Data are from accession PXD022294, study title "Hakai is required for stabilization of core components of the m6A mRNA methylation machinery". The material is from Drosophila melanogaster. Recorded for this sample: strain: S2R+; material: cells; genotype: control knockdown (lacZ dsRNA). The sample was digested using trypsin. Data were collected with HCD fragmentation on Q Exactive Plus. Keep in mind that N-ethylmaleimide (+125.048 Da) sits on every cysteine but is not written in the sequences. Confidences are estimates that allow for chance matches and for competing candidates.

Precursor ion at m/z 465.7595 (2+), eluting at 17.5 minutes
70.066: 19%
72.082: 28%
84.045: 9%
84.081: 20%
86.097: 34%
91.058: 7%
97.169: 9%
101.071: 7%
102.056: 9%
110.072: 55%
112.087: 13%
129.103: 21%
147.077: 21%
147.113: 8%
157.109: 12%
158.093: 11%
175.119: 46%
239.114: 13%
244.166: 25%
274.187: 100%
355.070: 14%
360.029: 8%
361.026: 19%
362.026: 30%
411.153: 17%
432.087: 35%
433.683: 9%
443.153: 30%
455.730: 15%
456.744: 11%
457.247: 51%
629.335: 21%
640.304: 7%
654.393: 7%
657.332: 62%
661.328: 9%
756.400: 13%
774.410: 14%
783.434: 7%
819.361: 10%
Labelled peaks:
y1	175.119
y2	274.187
y6	661.328
y7	774.410
b6	657.332
b7	756.400
y1-H2O	157.109
y1-NH3	158.093
b6-NH3	640.304
a6	629.335
parent-NH3²⁺	457.247
imm V	72.082
imm E-H2O	84.045
imm L/I	86.097
imm E	102.056
imm R-NH3	112.087
Interpretation: RIGSNEVR
ID confidence: 0.98
Lower-ranked matches: none close
Modifications: none | Formula: C37H67N15O13 | Monoisotopic mass: 929.5043 Da | Precursor error: +0.2 ppm | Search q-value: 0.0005 | Protein: Protein purity of essence (poe, Q9VLT5) | Position in protein: 1864-1871 | Residues whose order the peaks leave open: G3-E6